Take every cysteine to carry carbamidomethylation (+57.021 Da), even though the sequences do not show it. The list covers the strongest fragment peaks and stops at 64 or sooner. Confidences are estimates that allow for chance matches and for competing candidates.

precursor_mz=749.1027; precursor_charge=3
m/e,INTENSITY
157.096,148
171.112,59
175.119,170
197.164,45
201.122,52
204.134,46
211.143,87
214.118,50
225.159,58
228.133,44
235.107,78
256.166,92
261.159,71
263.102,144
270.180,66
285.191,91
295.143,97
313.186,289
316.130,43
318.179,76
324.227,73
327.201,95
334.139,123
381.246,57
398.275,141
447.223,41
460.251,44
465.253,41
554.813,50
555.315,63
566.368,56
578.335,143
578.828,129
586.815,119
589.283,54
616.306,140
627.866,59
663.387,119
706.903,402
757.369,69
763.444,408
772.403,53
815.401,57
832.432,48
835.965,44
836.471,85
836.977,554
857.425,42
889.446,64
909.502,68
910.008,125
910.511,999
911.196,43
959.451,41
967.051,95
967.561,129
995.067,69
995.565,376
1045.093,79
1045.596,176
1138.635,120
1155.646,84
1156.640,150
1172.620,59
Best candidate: GVVGIFFLSAVPLVCLELRR (confident, 99%)
Modifications: only the fixed ones; Precursor error: +2.0 ppm; Share of listed intensity explained: 68%; Cleavages seen: 11 of 19; From protein: UBX domain-containing protein 8 (UBXN8, O00124); Residues: 5-24; Organism: Homo sapiens; Precursor neutral mass: 2244.286 Da; Order taken from the database: G1-V2, P12-R19
What each peak is:
- b2, 157.096
- GI internal, 171.112
- y1, 175.119
- LS internal, 201.122
- PL internal, 211.143
- b3, 256.166
- IF internal, 261.159
- VGI internal, 270.180
- a4, 285.191
- FF internal, 295.143
- b4, 313.186
- GIF internal, 318.179
- AVPL internal, 381.246
- GIFF internal, 465.253
- y9++, 578.335
- y9++ M+1, 578.828
- y10++, 627.866
- y11++, 663.387
- y12++, 706.903
- y13++, 763.444
- y14++, 836.977
- y15++, 910.511
- y16++, 967.051
- y16++ M+1, 967.561
- y17++, 995.565
- y18++, 1045.093
- y18++ M+1, 1045.596
- y9-NH3, 1138.635
- y9, 1155.646

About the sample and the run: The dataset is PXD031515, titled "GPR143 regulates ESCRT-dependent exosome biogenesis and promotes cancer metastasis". Species of origin: Homo sapiens. Source instrument: Q Exactive.